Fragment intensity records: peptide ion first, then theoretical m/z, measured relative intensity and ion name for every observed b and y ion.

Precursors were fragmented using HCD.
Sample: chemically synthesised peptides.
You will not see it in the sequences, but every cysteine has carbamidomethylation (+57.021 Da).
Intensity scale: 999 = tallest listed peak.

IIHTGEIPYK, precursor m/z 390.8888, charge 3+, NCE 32
147.113 399 y(1)
204.118 284 y(3)(2+)
227.175 31 b(2)
310.176 487 y(2)
326.177 48 b(6)(2+)
364.234 207 b(3)
407.229 999 y(3)
431.245 41 b(8)(2+)
465.282 59 b(4)
472.745 221 y(8)(2+)
522.303 81 b(5)
529.287 61 y(9)(2+)
651.346 548 b(6)
706.377 71 y(6)
764.430 34 b(7)
807.425 202 y(7)

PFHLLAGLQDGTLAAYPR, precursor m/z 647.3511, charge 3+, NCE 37
175.119 208 y(1)
245.128 36 b(2)
272.172 266 y(2)
368.711 36 b(7)(2+)
382.187 340 b(3)
435.235 212 y(3)
495.271 308 b(4)
506.272 584 y(4)
577.309 999 y(5)
608.355 198 b(5)
679.393 192 b(6)
690.393 403 y(6)
736.414 500 b(7)
791.441 138 y(7)
848.462 284 y(8)
963.489 310 y(9)
977.557 53 b(9)
1091.548 59 y(10)

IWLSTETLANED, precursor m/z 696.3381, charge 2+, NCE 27
263.087 265 y(2)
300.171 999 b(2)
377.130 401 y(3)
413.255 296 b(3)
448.167 275 y(4)
730.377 222 b(6)
831.425 528 b(7)
944.509 201 b(8)
1015.546 320 b(9)

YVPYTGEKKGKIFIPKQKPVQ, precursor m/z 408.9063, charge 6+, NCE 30
147.076 784 y(1)
236.150 390 y(4)(2+)
246.145 56 y(2)
263.139 999 b(2)
343.198 342 y(3)
360.192 181 b(3)
362.222 57 y(9)(3+)
412.753 603 y(7)(2+)
469.295 66 y(8)(2+)
471.293 209 y(4)
542.829 260 y(9)(2+)
590.033 44 y(15)(3+)
599.351 195 y(5)
609.040 93 y(16)(3+)
617.357 47 b(16)(3+)
642.723 36 y(17)(3+)
727.446 89 y(6)
729.428 81 y(19)(3+)
824.499 251 y(7)
989.562 92 b(17)(2+)
1084.651 32 y(9)

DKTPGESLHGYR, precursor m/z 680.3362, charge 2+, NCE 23
175.119 30 y(1)
244.129 393 b(2)
338.182 8 y(2)
345.177 585 b(3)
395.204 69 y(3)
442.230 11 b(4)
459.725 12 y(8)(2+)
499.251 12 b(5)
508.251 387 y(9)(2+)
532.263 52 y(4)
558.775 518 y(10)(2+)
622.823 277 y(11)(2+)
628.294 31 b(6)
645.347 22 y(5)
715.326 10 b(7)
732.379 80 y(6)
828.410 10 b(8)
861.421 21 y(7)
918.443 46 y(8)
965.469 29 b(9)
1015.496 999 y(9)
1116.543 173 y(10)
1185.553 13 b(11)

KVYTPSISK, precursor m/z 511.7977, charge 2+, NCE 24
147.113 74 y(1)
228.171 186 b(2)
234.145 148 y(2)
347.229 17 y(3)
391.234 52 b(3)
395.229 6 b(7)(2+)
434.261 5 y(4)
438.745 21 b(8)(2+)
447.750 6 y(8)(2+)
492.282 46 b(4)
531.314 244 y(5)
632.361 167 y(6)
676.366 21 b(6)
789.451 98 b(7)
795.425 999 y(7)
876.483 76 b(8)
894.493 613 y(8)

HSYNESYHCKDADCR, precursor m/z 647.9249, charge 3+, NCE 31
175.119 42 y(1)
225.098 308 b(2)
335.150 999 y(2)
388.162 32 b(3)
450.177 25 y(3)
462.687 118 y(7)(2+)
502.204 28 b(4)
509.704 101 b(8)(2+)
521.214 176 y(4)
531.216 180 y(8)(2+)
589.720 61 b(9)(2+)
612.748 39 y(9)(2+)
631.247 77 b(5)
636.241 260 y(5)
653.767 52 b(10)(2+)
656.264 102 y(10)(2+)
711.281 48 b(11)(2+)
718.279 58 b(6)
720.785 32 y(11)(2+)
746.799 14 b(12)(2+)
764.336 205 y(6)
777.807 134 y(12)(2+)
804.313 294 b(13)(2+)
859.338 371 y(13)(2+)
881.342 141 b(7)
884.328 9 b(14)(2+)
902.854 689 y(14)(2+)
924.366 344 y(7)
1018.401 53 b(8)
1061.425 95 y(8)
1224.488 23 y(9)
1311.521 22 y(10)

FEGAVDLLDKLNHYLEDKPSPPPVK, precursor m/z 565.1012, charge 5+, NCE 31
147.113 311 y(1)
269.173 147 y(5)(2+)
277.118 633 b(2)
334.140 137 b(3)
343.234 80 y(3)
361.216 375 y(7)(2+)
425.263 93 y(8)(2+)
440.287 146 y(4)
482.777 92 y(9)(2+)
537.340 672 y(5)
547.298 168 y(10)(2+)
603.840 243 y(11)(2+)
621.344 154 y(16)(3+)
624.372 122 y(6)
659.686 306 y(17)(3+)
685.372 285 y(12)(2+)
697.381 454 y(18)(3+)
721.424 497 y(7)
735.076 387 y(19)(3+)
753.901 116 y(13)(2+)
773.418 999 y(20)(3+)
806.441 336 y(21)(3+)
810.923 90 y(14)(2+)
867.465 94 y(15)(2+)
989.026 58 y(17)(2+)

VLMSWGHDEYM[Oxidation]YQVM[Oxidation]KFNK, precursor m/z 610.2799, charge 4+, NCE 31
147.113 309 y(1)
213.160 999 b(2)
261.156 331 y(2)
344.200 46 b(3)
391.715 129 y(6)(2+)
408.224 261 y(3)
455.744 41 y(7)(2+)
536.319 264 y(4)
537.276 111 y(8)(2+)
607.936 58 y(14)(3+)
669.962 66 y(15)(3+)
677.632 244 b(16)(3+)
683.354 442 y(5)
698.973 340 y(16)(3+)
742.653 660 y(17)(3+)
780.348 186 y(18)(3+)
782.423 525 y(6)
882.890 111 y(13)(2+)
910.482 223 y(7)
911.400 303 y(14)(2+)
1047.956 182 y(16)(2+)
1073.545 230 y(8)

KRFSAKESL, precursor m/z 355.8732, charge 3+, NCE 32
132.102 521 y(1)
216.640 18 b(3)(2+)
219.134 211 y(2)
285.203 33 b(2)
295.674 22 b(5)(2+)
359.722 91 b(6)(2+)
391.208 59 y(7)(2+)
424.243 127 b(7)(2+)
467.759 54 b(8)(2+)
469.259 100 y(8)(2+)
476.271 95 y(4)
519.304 36 b(4)
547.309 53 y(5)
590.341 999 b(5)
634.341 29 y(6)
718.436 106 b(6)